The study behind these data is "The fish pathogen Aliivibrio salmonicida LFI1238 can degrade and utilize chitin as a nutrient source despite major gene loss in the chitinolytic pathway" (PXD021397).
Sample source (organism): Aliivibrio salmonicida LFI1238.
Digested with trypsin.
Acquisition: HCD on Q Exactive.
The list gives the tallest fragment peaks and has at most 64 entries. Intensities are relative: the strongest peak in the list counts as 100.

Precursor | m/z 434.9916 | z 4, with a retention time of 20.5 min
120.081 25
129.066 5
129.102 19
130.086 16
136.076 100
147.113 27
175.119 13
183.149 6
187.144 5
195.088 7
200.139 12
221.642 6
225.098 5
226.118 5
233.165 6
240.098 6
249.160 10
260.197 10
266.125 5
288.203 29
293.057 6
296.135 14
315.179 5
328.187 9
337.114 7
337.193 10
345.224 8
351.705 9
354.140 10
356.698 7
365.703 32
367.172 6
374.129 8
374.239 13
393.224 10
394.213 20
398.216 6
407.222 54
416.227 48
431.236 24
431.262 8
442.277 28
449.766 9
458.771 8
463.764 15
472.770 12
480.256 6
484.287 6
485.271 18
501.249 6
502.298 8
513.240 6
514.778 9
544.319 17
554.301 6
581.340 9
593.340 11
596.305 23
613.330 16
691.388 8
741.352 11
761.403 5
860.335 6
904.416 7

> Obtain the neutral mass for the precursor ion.
Result 1735.937 Da; calc: (m/z − 1.00728) × 4.

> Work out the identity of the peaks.
129.102 -> y1-H2O, 130.086 -> y1-NH3, 136.076 -> immonium Y, 147.113 -> y1, 195.088 -> int GH, 260.197 -> y2, 266.125 -> int GHA, 296.135 -> b3, 356.698 -> b7-H2O 2+, 365.703 -> b7 2+, 367.172 -> b4, 374.239 -> y3, 407.222 -> b8-H2O 2+, 416.227 -> b8 2+, 463.764 -> b9-H2O 2+, 472.770 -> b9 2+, 480.256 -> b5, 484.287 -> y4-H2O, 485.271 -> y4-NH3, 502.298 -> y4, 554.301 -> b10 2+, 593.340 -> b6, 613.330 -> y5-NH3

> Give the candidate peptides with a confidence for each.
TGHALLHTLYQQNIK (prob. 99%)

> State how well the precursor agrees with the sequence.
The calculated m/z is 434.9915, so the error is +0.2 ppm.

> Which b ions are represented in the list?
b3, b4, b5, b6, b7, b8, b9 and b10.